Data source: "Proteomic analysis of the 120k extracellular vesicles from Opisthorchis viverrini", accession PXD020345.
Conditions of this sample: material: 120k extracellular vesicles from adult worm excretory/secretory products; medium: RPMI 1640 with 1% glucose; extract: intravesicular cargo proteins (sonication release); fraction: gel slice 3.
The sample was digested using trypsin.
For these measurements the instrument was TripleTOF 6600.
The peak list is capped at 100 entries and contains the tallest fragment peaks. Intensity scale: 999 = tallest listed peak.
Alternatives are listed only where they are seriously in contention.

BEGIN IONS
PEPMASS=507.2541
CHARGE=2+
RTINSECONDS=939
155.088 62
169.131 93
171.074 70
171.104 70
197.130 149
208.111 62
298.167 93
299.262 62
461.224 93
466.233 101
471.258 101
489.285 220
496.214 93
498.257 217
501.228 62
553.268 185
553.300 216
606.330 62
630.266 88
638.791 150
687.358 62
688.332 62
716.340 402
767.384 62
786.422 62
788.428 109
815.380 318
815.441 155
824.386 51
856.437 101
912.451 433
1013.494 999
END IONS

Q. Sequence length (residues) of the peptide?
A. 8 residues long.

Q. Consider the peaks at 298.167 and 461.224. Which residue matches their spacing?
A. The match is tyrosine (Y): gap 163.057, residue mass 163.063.

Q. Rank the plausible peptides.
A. TPVYSYQR - 99%

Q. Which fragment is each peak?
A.
171.104 → a2
298.167 → b3
461.224 → b4
466.233 → y3
498.257 → precursor-18^2
553.268 → y4
716.340 → y5
815.380 → y6
912.451 → y7
1013.494 → precursor